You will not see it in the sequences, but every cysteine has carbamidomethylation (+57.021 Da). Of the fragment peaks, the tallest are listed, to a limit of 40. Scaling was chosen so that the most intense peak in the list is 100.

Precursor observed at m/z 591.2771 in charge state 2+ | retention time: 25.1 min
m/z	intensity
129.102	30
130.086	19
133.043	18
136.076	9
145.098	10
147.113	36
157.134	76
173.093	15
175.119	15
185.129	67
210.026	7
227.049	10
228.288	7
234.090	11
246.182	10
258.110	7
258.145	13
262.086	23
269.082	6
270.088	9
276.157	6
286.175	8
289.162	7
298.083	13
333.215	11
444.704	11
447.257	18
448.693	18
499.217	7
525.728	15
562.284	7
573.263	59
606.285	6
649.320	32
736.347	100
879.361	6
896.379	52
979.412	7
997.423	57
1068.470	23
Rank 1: LATCSSDNSVK
Confidence: confident
Competing matches: nothing close
Elemental formula: C46H80N14O20S | Explained intensity: 79% | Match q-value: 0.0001 | Species: Bombyx mori | Order not fixed by the main ion series: none
Fragment matches:
129.102	30	y1-H2O
130.086	19	y1-NH3
133.043	18	imm C(cam)
136.076	9	?
145.098	10	int AT-CO
147.113	36	y1
157.134	76	a2
173.093	15	int AT
175.119	15	?
185.129	67	b2
210.026	7	?
227.049	10	?
228.288	7	?
234.090	11	int TC-CO
246.182	10	y2
258.110	7	?
258.145	13	?
262.086	23	int TC
269.082	6	?
270.088	9	?
276.157	6	?
286.175	8	b3
289.162	7	?
298.083	13	?
333.215	11	y3
444.704	11	?
447.257	18	y4
448.693	18	y8++
499.217	7	y9++
525.728	15	y10-H2O++
562.284	7	y5
573.263	59	?
606.285	6	?
649.320	32	y6
736.347	100	y7
879.361	6	y8-NH3
896.379	52	y8
979.412	7	y9-H2O
997.423	57	y9
1068.470	23	y10

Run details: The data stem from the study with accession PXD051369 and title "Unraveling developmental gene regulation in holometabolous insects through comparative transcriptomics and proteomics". Organism: Bombyx mori. Sample conditions: material: whole animal; time: egg, freshly laid (white); stage: egg. Peptides were generated by digestion with trypsin. The instrument in this experiment was Orbitrap Exploris 480; ions were fragmented by HCD.